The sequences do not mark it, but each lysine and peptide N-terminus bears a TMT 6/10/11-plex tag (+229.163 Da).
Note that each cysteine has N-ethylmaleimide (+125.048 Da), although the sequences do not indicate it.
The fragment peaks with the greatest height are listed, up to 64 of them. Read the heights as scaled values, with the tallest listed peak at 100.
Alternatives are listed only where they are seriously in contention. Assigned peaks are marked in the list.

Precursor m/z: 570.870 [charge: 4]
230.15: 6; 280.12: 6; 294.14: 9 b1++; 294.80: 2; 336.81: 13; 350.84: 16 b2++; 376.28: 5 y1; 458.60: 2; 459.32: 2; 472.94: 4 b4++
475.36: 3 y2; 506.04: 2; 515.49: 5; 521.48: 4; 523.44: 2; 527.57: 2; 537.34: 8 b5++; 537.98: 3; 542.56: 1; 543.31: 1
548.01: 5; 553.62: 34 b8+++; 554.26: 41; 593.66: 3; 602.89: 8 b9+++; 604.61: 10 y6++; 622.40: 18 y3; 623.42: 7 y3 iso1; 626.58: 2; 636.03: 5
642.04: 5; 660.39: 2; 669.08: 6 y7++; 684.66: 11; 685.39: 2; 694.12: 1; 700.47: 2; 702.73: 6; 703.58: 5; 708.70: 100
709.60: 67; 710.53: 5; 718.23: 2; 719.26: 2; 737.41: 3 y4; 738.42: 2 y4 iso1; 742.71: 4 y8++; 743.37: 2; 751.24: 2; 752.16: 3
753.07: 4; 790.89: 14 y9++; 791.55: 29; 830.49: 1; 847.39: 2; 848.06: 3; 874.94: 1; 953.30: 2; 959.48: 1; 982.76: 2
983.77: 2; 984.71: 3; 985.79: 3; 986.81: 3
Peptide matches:
1) KLPFEIKDFVK	99%
Modified residues: only the fixed ones
Elemental formula: C99[13C]16H186N18[15N]4O24
Calculated mass: 2279.4429 Da
Intensity explained: 28%
Bond coverage: 9 of 10
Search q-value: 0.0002
Protein: Aspartate--tRNA ligase, mitochondrial (Dars2, Q8BIP0)
Position in protein: 153-163

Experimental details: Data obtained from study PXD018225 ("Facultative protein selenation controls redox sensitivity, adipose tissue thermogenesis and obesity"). The origin of the sample is Mus musculus. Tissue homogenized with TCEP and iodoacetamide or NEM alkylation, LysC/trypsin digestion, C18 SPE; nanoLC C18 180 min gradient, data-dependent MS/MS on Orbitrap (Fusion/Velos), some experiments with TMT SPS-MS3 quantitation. Peptides were produced with trypsin as the protease. MS2 spectra: CID, acquired on LTQ Orbitrap Velos. Low-resolution MS/MS; allow 0.5 m/z on fragment masses.